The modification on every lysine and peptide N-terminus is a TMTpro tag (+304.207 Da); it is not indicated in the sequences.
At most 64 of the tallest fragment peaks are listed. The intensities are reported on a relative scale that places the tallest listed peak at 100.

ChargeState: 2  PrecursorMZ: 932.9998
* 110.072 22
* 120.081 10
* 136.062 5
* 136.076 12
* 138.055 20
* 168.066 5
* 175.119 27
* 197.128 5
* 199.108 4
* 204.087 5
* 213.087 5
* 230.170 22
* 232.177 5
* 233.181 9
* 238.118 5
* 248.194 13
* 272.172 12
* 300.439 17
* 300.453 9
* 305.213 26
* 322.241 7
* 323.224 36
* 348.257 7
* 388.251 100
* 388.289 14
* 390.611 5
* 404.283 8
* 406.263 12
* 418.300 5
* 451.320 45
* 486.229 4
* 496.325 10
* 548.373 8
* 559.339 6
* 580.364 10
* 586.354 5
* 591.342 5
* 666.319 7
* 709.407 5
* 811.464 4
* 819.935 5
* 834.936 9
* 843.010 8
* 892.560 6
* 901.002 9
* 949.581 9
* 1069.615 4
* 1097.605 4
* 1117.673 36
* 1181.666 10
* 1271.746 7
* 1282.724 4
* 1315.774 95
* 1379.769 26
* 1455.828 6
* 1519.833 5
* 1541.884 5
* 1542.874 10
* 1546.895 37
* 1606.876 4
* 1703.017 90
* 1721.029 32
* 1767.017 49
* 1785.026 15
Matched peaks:
- y1+ +R, 175.119
- y11+, 1181.666
- y11++, 591.342
- y12+ +T, 1282.724
- y13+ +P, 1379.769
- b1+ +T[Phospho], 486.229
- y8-CH4SO+, 892.560
- y9-CH4SO+, 949.581
- y11-CH4SO+, 1117.673
- y11-CH4SO++, 559.339
- y13-CH4SO+, 1315.774
- b3-H3PO4+, 586.354
- b3-H2O+, 666.319
- b6-H3PO4+, 811.464
- precursor-CH4SO++, 901.002
- tag ion, 305.213
Ranking:
#1 T[Phospho]PTPAGPTIM[Oxidation]PLIR 0.90
Mods: phosphorylation on T1 and oxidation on M10 | Calculated monoisotopic mass: 1863.9854 Da | Mass error: -0.2 ppm | Share of listed intensity explained: 27% | Backbone bonds with an ion: 4 of 13 | Organism: Homo sapiens | Order not shown by the fragments: P4-I13

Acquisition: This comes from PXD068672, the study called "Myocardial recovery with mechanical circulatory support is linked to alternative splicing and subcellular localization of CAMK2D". The sample was prepared from Homo sapiens. Experimental condition: material: left ventricular myocardium. The proteins underwent trypsin digestion. Data were collected on Q Exactive HF-X. Fragment m/z values are singly charged equivalents where a charge could be assigned, and as recorded otherwise.